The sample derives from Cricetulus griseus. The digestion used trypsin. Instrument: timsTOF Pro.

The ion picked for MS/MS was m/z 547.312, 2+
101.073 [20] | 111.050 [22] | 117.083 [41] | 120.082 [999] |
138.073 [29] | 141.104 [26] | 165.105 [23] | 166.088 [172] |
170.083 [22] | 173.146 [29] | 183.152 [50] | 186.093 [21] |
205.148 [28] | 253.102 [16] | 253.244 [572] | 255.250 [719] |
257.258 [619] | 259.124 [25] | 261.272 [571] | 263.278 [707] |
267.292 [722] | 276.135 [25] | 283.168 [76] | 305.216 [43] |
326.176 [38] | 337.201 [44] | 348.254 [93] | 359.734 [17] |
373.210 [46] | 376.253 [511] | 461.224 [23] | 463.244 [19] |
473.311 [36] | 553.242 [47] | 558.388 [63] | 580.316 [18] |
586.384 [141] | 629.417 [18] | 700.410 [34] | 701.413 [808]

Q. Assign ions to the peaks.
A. 166.088 is y(1); 376.253 is b(1); 473.311 is b(2); 586.384 is b(3); 701.413 is b(4); 276.135 is y(2)-H2O; 348.254 is a(1); 558.388 is a(3); 120.082 is F immonium; 305.216 is cleaved tag

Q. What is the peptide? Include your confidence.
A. (tmtpro)-APLDVQF - 0.95

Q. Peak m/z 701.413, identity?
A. What appears at m/z 701.413 is b(4), namely the first 4 residues (APLD), charge 1+.

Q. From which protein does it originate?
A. Filamin, beta (Flnb, G3HFM4), residues 878 to 884 (other genes whose proteins hold it: 5).

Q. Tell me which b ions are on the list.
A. b1, b2, b3 and b4.

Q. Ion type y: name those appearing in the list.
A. y1.